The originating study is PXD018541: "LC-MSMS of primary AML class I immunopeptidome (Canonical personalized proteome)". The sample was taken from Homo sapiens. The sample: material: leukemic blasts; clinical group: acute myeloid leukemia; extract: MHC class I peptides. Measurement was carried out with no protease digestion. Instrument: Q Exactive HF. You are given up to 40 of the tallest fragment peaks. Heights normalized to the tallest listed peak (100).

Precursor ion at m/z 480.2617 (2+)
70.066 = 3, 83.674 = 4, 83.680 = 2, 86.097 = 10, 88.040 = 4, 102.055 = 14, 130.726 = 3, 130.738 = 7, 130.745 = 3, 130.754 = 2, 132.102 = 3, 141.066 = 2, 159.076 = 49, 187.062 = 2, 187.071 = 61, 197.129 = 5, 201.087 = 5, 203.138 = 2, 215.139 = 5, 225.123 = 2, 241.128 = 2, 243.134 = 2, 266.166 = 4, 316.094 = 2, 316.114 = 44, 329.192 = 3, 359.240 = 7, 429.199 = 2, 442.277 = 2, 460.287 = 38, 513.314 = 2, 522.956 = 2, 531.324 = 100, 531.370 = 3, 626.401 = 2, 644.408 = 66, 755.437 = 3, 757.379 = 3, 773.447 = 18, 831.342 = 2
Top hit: DAELATRAL (favoured, 70%); DAELATRAI (outside chance, 30%)
Leucine and isoleucine cannot be told apart here.
Observed mass: 958.509 Da
Labelled peaks, assuming the first: 86.097 is immonium L/I, 88.040 is a1+, 102.055 is immonium E, 132.102 is y1+, 159.076 is a2+, 187.071 is b2+, 201.087 is int(AE), 203.138 is y2+, 215.139 is int(EL-CO), 225.123 is int(EL-H2O), 243.134 is int(EL), 266.166 is y5++, 316.114 is b3+, 329.192 is int(ATR), 359.240 is y3+, 429.199 is b4+, 442.277 is y4-H2O+, 460.287 is y4+, 513.314 is y5-H2O+, 531.324 is y5+, 626.401 is y6-H2O+, 644.408 is y6+, 755.437 is y7-H2O+, 757.379 is b7+, 773.447 is y7+